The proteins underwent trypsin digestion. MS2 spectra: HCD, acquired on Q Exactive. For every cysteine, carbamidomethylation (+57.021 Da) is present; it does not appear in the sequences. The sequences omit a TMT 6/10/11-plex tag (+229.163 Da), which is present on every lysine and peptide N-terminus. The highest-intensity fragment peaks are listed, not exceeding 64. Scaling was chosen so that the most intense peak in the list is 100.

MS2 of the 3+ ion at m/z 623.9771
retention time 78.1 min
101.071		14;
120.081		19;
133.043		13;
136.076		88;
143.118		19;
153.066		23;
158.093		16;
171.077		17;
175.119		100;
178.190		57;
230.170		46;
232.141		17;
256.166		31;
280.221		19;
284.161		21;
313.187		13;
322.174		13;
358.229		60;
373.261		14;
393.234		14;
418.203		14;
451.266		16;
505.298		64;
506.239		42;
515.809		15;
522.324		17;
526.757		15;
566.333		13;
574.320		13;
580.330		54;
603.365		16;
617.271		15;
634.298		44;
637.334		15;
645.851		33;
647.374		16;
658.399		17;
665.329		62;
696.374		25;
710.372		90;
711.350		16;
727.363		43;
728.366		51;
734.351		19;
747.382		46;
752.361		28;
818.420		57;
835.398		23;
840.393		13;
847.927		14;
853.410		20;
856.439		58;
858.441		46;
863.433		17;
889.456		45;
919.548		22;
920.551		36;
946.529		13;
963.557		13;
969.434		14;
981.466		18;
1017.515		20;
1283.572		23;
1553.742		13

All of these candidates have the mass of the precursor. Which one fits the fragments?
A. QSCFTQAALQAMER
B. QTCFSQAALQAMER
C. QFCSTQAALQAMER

C fits best. The b and y ions that match come to 11 for A, 10 for B and 13 for C.

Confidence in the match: 99%
Interpreted peaks:
175.119 → y1
506.239 → y4
634.298 → y5
747.382 → y6
818.420 → y7
889.456 → y8
1017.515 → y9
358.229 → b1
505.298 → b2
665.329 → b3
752.361 → b4
853.410 → b5
981.466 → b6
158.093 → y1-NH3
617.271 → y5-NH3
734.351 → b4-H2O
835.398 → b5-H2O
637.334 → a3
256.166 → int(AAL)
313.187 → int(ALQ)
101.071 → imm Q
120.081 → imm F
133.043 → imm C(cam)
230.170 → whole tag